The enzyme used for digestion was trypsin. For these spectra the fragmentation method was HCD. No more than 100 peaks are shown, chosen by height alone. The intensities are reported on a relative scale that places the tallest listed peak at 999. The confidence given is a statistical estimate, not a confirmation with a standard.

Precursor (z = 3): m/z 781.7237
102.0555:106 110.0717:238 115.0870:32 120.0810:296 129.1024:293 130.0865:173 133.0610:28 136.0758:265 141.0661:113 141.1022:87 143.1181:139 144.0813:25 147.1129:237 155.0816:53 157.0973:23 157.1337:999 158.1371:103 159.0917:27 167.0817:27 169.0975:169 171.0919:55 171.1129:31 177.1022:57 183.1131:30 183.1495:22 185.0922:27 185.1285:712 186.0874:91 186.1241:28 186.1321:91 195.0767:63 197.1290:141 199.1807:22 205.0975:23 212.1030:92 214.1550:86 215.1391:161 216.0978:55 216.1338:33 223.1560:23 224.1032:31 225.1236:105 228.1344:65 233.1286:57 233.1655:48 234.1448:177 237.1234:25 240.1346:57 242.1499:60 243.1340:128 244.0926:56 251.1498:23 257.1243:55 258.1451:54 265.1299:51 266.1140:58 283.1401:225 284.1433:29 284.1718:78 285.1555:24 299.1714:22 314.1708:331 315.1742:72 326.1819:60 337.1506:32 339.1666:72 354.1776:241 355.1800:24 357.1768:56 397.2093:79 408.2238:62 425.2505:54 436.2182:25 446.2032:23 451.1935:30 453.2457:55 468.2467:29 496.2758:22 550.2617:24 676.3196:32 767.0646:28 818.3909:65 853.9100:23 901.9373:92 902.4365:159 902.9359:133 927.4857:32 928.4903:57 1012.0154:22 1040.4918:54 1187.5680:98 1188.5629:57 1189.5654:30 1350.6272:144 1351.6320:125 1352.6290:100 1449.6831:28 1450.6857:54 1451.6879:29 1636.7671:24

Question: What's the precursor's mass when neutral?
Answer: Applying (m/z − 1.00728) × 3 yields 2342.149 Da.

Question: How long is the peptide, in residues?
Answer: It contains 21 residues.

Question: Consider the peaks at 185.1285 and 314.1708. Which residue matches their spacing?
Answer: Taking the difference yields 129.0423, in agreement with glutamate (E), residue mass 129.0426.

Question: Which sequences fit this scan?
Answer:
  AIELNPANAVYFC[Carbamidomethyl]NRAAAYSK	0.99

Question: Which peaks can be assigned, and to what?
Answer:
m/z 147.1129: y1 +K
m/z 234.1448: y2 +S
m/z 397.2093: y3 +Y
m/z 468.2467: y4 +A
m/z 1040.4918: y9
m/z 1187.5680: y10 +F
m/z 1350.6272: y11 +Y
m/z 1449.6831: y12 +V
m/z 901.9373: y16 2+
m/z 185.1285: b2 +AI
m/z 314.1708: b3 +E
m/z 129.1024: y1-H2O
m/z 130.0865: y1-NH3
m/z 216.1338: y2-H2O
m/z 157.1337: a2
m/z 141.1022: PA-CO internal
m/z 143.1181: AV-CO internal
m/z 169.0975: PA internal
m/z 171.1129: AV internal
m/z 186.0874: AN internal
m/z 212.1030: NP internal
m/z 215.1391: IE-CO internal
m/z 225.1236: IE-H2O internal
m/z 228.1344: LN internal
m/z 243.1340: IE internal
m/z 257.1243: ANA internal
m/z 283.1401: NPA internal
m/z 285.1555: NAV internal
m/z 339.1666: ELN-H2O internal
m/z 354.1776: PANA internal
m/z 357.1768: ELN internal
m/z 453.2457: PANAV internal
m/z 102.0555: immonium E
m/z 120.0810: immonium F
m/z 136.0758: immonium Y
m/z 158.1371: a2 M+1
m/z 186.1321: b2 M+1
m/z 284.1433: NPA internal M+1
m/z 315.1742: b3 M+1
m/z 355.1800: PANA internal M+1
m/z 902.4365: y16 2+ M+1
m/z 902.9359: y16 2+ M+2
m/z 1188.5629: y10 M+1
m/z 1189.5654: y10 M+2
m/z 1351.6320: y11 M+1
m/z 1352.6290: y11 M+2